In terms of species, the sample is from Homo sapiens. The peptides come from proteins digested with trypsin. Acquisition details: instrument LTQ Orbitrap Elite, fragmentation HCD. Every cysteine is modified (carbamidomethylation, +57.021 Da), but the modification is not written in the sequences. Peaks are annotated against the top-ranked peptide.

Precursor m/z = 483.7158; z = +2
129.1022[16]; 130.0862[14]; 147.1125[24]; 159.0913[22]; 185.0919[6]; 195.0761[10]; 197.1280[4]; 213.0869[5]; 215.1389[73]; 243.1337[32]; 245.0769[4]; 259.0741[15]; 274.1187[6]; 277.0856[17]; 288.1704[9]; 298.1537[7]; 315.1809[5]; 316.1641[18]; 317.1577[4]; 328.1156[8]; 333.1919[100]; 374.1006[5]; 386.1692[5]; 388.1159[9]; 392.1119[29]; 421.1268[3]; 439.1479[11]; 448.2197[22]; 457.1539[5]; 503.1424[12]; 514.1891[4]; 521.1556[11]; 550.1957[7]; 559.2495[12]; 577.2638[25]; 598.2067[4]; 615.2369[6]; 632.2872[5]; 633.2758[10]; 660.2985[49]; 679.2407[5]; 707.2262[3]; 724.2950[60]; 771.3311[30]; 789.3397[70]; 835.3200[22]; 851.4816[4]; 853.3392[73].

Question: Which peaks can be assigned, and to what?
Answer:
ion	m/z
y1 +K	147.1125
y2 +W	333.1919
y3 +D	448.2197
y4 +E	577.2638
y5 +M[+15.9949]	724.2950
y6 +E	853.3392
b2 +IE	243.1337
y1-18	129.1022
y1-17	130.0862
y2-18	315.1809
y2-17	316.1641
y4-18	559.2495
y5-64	660.2985
y6-64	789.3397
y6-18	835.3200
a2	215.1389
int(ED)	245.0769
int(EM[+15.9949]-18)	259.0741
int(EM[+15.9949])	277.0856
int(M[+15.9949]ED-18)	374.1006
int(M[+15.9949]ED)	392.1119
int(EM[+15.9949]ED)	521.1556
imm W	159.0913

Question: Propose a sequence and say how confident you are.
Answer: IEM[+15.9949]EDWK
Match probability: 0.99
Also possible: none found

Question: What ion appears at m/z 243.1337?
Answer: The ion at m/z 243.1337 is b2, corresponding to the first 2 residues (IE), charge 1+.